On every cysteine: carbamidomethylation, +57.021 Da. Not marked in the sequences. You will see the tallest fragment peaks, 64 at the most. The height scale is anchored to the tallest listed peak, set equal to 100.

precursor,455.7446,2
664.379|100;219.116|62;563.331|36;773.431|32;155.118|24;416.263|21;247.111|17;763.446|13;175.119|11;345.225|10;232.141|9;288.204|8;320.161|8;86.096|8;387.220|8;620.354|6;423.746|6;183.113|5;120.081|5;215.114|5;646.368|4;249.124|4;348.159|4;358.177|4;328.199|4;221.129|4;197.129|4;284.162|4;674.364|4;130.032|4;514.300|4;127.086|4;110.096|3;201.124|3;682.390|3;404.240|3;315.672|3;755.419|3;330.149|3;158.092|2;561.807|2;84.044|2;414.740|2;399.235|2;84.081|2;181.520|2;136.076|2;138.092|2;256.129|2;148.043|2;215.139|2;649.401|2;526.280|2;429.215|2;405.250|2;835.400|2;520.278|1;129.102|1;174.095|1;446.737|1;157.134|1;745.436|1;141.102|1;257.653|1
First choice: M[Oxidation]VTFAIGR (firm)
PTMs: oxidation on M1; Molecular formula: C40H67N11O11S; Calculated mass: 909.4742 Da; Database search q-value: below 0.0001; Taxon: Toxoplasma gondii; Order taken from the database: none
Assigned peaks:
* 175.119 = y1
* 232.141 = y2
* 345.225 = y3
* 416.263 = y4
* 563.331 = y5
* 664.379 = y6
* 763.446 = y7
* 247.111 = b2
* 348.159 = b3
* 158.092 = y1-NH3
* 215.114 = y2-NH3
* 328.199 = y3-NH3
* 399.235 = y4-NH3
* 646.368 = y6-H2O
* 745.436 = y7-H2O
* 183.113 = b2-CH4SO
* 284.162 = b3-CH4SO
* 330.149 = b3-H2O
* 219.116 = a2
* 320.161 = a3
* 423.746 = precursor-CH4SO 2+
* 446.737 = precursor-H2O 2+
* 201.124 = internal-VT
* 221.129 = internal-TF-CO
* 249.124 = internal-TF
* 86.096 = L/I immonium
* 120.081 = F immonium

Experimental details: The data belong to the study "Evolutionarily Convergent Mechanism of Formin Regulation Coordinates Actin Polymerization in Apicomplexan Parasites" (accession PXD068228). Sampled organism(s): Toxoplasma gondii ME49. Recorded for this sample: strain: ME49; extract: in-gel tryptic digest. Digest: trypsin. The measurements were made on Orbitrap Eclipse.